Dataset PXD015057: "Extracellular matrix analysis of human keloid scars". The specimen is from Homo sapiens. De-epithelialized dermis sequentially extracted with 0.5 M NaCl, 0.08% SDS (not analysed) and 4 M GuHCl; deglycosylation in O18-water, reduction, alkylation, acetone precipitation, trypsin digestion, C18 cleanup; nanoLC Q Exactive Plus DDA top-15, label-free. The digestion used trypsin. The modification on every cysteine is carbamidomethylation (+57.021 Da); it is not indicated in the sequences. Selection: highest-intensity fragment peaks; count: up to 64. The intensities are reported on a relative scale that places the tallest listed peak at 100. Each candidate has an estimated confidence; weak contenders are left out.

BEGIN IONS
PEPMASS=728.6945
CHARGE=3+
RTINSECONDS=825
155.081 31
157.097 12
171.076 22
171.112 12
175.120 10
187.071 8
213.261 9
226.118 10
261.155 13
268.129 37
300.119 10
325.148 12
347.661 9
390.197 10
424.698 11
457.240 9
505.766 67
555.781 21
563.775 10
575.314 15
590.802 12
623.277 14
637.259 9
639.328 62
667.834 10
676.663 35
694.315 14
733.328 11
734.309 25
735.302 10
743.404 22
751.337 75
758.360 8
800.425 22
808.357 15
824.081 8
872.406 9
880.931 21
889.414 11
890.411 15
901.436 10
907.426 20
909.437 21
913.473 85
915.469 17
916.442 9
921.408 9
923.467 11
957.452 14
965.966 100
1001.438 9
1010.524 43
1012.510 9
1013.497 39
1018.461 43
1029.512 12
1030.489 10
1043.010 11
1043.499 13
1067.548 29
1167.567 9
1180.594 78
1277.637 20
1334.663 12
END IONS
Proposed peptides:
1. VGPP[+15.9949]GPSGNAGPP[+15.9949]GPP[+15.9949]GPAGKEGGK: strong
Modified residues: oxidation on P4, oxidation on P13 and oxidation on P16
Formula: C93H146N28O33
Monoisotopic mass: 2183.0607 Da
Intensity explained: 63%
Bond coverage: 16 of 24
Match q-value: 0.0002
Protein: Collagen alpha-1(I) chain (COL1A1, P02452)
Protein positions: 883-907
Taxon: Homo sapiens
Residues the ladder does not order: P6-A10, P18-A19, G20-K21, G23-K25
Identified fragments: 155.081 [GP internal], 157.097 [b2], 171.076 [P[+15.9949]G internal], 187.071 [EG internal], 226.118 [AGP internal], 261.155 [y3], 268.129 [GPP[+15.9949] internal], 325.148 [GPP[+15.9949]G internal], 390.197 [y4], 457.240 [y10^2], 505.766 [y11^2], 575.314 [y6], 590.802 [y13^2], 639.328 [y14^2], 667.834 [y15^2], 676.663 [y23^3], 743.404 [y8], 800.425 [y9], 880.931 [y20^2], 889.414 [b11-H2O], 907.426 [b11], 909.437 [y21^2], 913.473 [y10], 957.452 [y22-NH3^2], 965.966 [y22^2], 1010.524 [y11], 1043.010 [y24^2], 1067.548 [y12], 1180.594 [y13], 1277.637 [y14], 1334.663 [y15]